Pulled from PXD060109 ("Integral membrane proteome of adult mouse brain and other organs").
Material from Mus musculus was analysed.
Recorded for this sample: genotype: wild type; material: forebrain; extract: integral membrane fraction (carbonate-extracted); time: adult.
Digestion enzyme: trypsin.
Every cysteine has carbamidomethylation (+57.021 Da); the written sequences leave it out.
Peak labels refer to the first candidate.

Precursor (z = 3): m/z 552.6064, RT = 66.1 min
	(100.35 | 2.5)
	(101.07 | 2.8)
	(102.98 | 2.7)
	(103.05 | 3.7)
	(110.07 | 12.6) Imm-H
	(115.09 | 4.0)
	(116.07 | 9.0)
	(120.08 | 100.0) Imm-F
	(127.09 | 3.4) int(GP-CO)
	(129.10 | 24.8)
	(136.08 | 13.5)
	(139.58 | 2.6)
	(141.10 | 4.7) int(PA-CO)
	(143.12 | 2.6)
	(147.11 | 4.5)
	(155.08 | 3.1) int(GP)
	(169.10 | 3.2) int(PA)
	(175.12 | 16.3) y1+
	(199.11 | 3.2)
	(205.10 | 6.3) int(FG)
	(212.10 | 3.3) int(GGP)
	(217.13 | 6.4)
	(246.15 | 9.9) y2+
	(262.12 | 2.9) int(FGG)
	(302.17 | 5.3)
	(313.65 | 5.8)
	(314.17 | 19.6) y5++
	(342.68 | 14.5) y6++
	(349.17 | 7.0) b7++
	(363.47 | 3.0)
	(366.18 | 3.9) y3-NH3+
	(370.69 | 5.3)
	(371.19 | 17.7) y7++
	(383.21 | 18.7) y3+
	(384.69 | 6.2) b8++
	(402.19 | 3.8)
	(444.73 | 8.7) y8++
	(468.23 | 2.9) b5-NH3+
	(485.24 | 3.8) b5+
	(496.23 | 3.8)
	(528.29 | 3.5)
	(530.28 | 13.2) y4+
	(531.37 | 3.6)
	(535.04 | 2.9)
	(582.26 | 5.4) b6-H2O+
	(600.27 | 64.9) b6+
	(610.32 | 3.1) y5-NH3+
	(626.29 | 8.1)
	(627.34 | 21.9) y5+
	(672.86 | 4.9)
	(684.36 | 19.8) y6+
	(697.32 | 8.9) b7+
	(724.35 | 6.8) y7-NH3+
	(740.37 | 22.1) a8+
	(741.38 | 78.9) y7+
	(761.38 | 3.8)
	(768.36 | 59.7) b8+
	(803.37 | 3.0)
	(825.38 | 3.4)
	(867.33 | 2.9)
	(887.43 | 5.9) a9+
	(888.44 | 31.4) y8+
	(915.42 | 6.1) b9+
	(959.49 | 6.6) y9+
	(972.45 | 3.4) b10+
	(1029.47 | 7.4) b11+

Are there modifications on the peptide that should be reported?
None to report.

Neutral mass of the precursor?
That works out to 1654.797 Da: (m/z − 1.00728) × 3.

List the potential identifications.
GGVRDDPAFGGPFHAR
Estimated probability: 99%

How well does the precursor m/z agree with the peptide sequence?
The error is +0.6 ppm, given a calculated m/z of 552.6061.

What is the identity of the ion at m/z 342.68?
For m/z 342.68, the assignment is y6++: the last 6 residues (GPFHAR), charge 2+.

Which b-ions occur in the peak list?
b5, b6, b7, b8, b9, b10 and b11.

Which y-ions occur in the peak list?
y1, y2, y3, y4, y5, y6, y7, y8 and y9.